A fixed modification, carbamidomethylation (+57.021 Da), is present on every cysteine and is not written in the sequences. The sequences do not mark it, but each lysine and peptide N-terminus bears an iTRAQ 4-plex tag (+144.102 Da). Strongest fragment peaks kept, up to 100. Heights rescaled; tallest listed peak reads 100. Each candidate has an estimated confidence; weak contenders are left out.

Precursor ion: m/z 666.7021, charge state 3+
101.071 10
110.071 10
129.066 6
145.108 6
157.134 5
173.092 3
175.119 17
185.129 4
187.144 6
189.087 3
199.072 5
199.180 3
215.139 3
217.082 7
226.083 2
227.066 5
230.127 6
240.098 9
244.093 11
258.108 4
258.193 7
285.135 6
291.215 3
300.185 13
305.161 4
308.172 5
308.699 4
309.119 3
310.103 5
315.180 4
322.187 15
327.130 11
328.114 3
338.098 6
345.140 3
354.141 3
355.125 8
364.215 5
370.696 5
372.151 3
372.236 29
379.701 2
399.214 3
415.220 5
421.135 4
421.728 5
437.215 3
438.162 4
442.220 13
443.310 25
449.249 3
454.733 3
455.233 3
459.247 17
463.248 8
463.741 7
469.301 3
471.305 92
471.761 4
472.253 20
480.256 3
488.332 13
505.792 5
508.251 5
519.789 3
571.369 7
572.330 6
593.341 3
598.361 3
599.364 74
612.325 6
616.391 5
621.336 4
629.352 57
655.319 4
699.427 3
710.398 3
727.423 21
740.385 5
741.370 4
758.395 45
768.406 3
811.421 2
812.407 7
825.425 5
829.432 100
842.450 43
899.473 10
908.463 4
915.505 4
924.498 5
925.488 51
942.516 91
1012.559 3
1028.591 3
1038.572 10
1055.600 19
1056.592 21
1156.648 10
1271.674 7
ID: IGGVQQDTILAEGLHFR
How sure: confident, 99%
Chemical formula: C86[13C]3H144N25[15N]O26; Theoretical neutral mass: 1997.0816 Da; Error: +1.4 ppm; Backbone bonds with an ion: 15 of 16; Protein's organism: Mus musculus; Observed mass: 1997.084 Da; Stretches of unproven order: none
Matched peaks:
101.07 imm(Q)
110.07 imm(H)
145.11 intact tag
157.13 internal-LA-CO
175.12 y1
185.13 internal-LA
187.14 internal-TI-CO
189.09 internal-DT-CO
199.07 internal-DT-H2O
215.14 internal-TI
217.08 internal-DT
230.13 y3²⁺
240.10 internal-AEG-H2O
244.09 internal-QD
258.11 internal-AEG
258.19 b1
285.14 internal-HF
305.16 y2-NH3
308.17 internal-GLH
315.18 y5²⁺
322.19 y2
327.13 internal-QDT-H2O
345.14 internal-QDT
370.70 y6-H2O²⁺
372.15 internal-QQD
372.24 b3
379.70 y6²⁺
415.22 y7²⁺
437.22 internal-EGLH
442.22 y3-NH3
443.31 a4
459.25 y3
463.25 y8-NH3²⁺
471.31 b4
471.76 y8²⁺
519.79 y9-NH3²⁺
571.37 a5
572.33 y4
599.36 b5
612.33 y5-NH3
629.35 y5
699.43 a6
710.40 b6-NH3
727.42 b6
740.39 y6-H2O
741.37 y6-NH3
758.40 y6
811.42 y7-H2O
812.41 y7-NH3
825.43 b7-NH3
829.43 y7
842.45 b7
924.50 y8-H2O
925.49 b8-H2O
942.52 y8
1038.57 b9-H2O
1055.60 y9
1156.65 y10
1271.67 y11

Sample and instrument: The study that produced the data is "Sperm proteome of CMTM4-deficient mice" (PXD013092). The sample originates from Mus musculus. Recorded for this sample: material: sperm; itraq mix: Cmtm4 knockout and wild type. The proteins were cleaved with trypsin. The instrument used was Q Exactive.